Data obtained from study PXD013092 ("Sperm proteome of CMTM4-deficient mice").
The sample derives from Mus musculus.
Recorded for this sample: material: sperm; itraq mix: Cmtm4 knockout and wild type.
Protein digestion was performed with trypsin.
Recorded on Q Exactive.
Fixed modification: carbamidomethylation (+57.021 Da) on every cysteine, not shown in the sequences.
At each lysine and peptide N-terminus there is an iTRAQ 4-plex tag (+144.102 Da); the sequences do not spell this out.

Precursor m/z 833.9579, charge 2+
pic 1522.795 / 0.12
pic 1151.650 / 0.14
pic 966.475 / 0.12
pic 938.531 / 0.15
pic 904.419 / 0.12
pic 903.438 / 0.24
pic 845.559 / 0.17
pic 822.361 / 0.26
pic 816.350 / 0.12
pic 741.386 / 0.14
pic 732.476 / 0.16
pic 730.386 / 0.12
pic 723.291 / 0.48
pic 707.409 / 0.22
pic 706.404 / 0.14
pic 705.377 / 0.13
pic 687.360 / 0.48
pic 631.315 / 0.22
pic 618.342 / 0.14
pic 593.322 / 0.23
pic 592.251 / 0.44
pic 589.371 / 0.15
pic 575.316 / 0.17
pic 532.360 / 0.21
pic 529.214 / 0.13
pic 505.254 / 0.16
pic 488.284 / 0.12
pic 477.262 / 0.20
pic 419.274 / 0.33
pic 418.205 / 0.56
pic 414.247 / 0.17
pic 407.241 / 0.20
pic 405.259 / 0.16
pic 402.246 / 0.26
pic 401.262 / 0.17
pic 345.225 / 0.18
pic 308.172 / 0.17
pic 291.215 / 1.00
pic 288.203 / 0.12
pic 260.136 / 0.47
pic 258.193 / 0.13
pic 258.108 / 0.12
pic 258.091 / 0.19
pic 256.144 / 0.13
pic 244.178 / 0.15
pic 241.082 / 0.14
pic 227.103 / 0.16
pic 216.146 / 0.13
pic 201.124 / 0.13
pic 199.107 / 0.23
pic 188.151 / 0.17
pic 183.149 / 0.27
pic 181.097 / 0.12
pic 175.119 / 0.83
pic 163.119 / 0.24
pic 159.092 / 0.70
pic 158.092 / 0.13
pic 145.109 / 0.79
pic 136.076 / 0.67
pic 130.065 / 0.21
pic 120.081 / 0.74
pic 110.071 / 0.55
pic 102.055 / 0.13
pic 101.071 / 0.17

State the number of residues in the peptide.
The peptide has 12 residues.

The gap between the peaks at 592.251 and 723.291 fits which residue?
Difference 131.040, in line with methionine (M) (residue mass 131.040).

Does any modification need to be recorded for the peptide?
No modifications to list.

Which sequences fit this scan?
DMSNMVLSLIQK 0.99

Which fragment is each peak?
101.07 is immonium Q, 145.11 is whole tag, 260.14 is b1, 291.22 is y1, 401.26 is y2-H2O, 402.25 is y2-NH3, 419.27 is y2, 532.36 is y3, 592.25 is b4, 723.29 is b5, 732.48 is y5, 822.36 is b6, 845.56 is y6

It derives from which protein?
A-kinase anchor protein 4 (Akap4, Q60662), residues 626 to 637; the same sequence is also encoded elsewhere (other genes: 1).

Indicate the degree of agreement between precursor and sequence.
Calc. m/z 833.9591, error -1.5 ppm.

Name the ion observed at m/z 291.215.
m/z 291.215 = y1; the last residue (K), charge 1+.